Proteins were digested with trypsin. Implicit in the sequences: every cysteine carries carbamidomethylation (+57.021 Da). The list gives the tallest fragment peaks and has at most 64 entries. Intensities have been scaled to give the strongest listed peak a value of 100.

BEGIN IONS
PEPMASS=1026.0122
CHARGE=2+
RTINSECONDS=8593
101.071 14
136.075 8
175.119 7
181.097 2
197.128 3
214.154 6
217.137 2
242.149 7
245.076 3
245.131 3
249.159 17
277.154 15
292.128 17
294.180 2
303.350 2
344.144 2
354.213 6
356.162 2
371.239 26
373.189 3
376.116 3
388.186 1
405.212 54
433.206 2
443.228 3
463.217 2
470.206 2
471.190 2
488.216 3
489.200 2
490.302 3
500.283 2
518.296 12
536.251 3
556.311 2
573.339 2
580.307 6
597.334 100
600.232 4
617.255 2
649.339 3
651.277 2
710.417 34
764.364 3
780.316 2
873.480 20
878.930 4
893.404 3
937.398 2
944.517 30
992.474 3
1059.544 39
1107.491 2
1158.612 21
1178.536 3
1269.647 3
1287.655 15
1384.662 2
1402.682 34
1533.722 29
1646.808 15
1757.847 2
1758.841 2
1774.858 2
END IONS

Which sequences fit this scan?
IYELMNAVDEYIPEPVR
Certainty: 0.99

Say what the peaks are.
175.119 y1, 371.239 y3, 500.283 y4, 597.334 y5, 710.417 y6, 873.480 y7, 1287.655 y11, 1774.858 y15, 277.154 b2, 764.364 b6, 1178.536 b10, 354.213 y3-NH3, 580.307 y5-NH3, 1269.647 y11-H2O, 1384.662 y12-NH3, 1757.847 y15-NH3, 878.930 y15-H2O(2+), 388.186 b3-H2O, 1533.722 b13-H2O, 249.159 a2, 197.128 int PV, 217.137 int LM-CO, 245.076 int DE, 245.131 int LM, 344.144 int VDE, 488.216 int ELMN, 136.075 Imm-Y, 1758.841 y15-NH3 isotope

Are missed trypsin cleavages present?
Count: 0.

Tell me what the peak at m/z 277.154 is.
The ion b2 gives the peak at m/z 277.154; it corresponds to the first 2 residues (IY), charge 1+.

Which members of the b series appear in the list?
b2, b6 and b10.

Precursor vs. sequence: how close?
Error in ppm: +0.8 (calculated m/z 1026.0113).